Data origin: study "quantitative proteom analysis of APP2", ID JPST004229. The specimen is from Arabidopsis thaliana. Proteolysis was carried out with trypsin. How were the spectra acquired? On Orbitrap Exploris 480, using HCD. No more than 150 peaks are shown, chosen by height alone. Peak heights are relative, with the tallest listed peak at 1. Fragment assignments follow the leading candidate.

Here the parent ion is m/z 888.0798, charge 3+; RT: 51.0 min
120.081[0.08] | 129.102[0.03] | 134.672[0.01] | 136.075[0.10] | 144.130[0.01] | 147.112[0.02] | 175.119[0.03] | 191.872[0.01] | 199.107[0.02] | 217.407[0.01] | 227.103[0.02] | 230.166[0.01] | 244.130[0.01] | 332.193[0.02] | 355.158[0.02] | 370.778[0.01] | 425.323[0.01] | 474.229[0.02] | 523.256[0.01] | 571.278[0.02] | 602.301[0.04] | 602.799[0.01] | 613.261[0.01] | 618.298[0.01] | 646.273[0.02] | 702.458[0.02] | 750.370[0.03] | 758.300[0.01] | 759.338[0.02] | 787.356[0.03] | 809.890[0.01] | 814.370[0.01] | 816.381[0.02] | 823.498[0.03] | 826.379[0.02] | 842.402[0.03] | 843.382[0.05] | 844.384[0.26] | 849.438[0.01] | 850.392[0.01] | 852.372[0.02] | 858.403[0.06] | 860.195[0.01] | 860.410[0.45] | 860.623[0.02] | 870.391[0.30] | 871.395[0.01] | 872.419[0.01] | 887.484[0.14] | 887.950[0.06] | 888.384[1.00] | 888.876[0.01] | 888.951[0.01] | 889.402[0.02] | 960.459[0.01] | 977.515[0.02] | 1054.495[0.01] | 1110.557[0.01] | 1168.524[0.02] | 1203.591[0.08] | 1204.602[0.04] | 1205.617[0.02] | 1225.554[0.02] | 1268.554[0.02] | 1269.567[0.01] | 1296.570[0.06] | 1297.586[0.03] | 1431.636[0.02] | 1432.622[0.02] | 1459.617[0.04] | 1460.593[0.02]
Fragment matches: 147.112 is y1 | 332.193 is y3 | 750.370 is y6 | 849.438 is y7 | 977.515 is y8 | 1203.591 is y10 | 602.301 is y10++ | 1168.524 is b10 | 613.261 is b11++ | 1296.570 is b12 | 1459.617 is b13 | 129.102 is y1-H2O | 960.459 is y8-NH3 | 355.158 is internal PEQ | 120.081 is imm. F | 136.075 is imm. Y | 602.799 is y10++ 13C | 1204.602 is y10 13C
ID: GGRPEFFFDDGAYPEQVDW[Trp->Kynurenin]IGQK (40%)
Measured neutral mass: 2661.218 Da